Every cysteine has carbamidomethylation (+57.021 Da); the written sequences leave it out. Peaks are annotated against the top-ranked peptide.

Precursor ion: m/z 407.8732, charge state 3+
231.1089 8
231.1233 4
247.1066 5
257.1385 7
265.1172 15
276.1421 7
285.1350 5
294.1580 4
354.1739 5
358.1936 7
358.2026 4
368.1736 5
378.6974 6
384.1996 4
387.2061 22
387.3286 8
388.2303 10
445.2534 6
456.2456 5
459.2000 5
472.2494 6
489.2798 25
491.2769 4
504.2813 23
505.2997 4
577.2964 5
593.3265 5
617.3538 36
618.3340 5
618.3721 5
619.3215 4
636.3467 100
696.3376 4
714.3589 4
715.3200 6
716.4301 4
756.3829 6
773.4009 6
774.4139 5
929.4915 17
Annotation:
- int. HF-CO, 257.1385
- a2, 265.1172
- int. HF, 285.1350
- int. GVH, 294.1580
- y6-NH3++, 378.6974
- y6++, 387.2061
- y3, 388.2303
- y8-H2O++, 456.2456
- y4-NH3, 472.2494
- y4, 489.2798
- y5-H2O, 618.3340
- y5-NH3, 619.3215
- y5, 636.3467
- b6-H2O, 715.3200
- y6-NH3, 756.3829
- y6, 773.4009
- y8, 929.4915
Best candidate: EYGVHFTVNR (confidence 0.99)
Mods: none
Intensity explained: 60%

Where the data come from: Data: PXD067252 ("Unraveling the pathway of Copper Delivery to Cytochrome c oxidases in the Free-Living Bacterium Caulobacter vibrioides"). The sample under study is from Caulobacter vibrioides NA1000. Conditions of this sample: strain: NA1000; material: whole cells. Digestion: trypsin. Run on timsTOF Pro.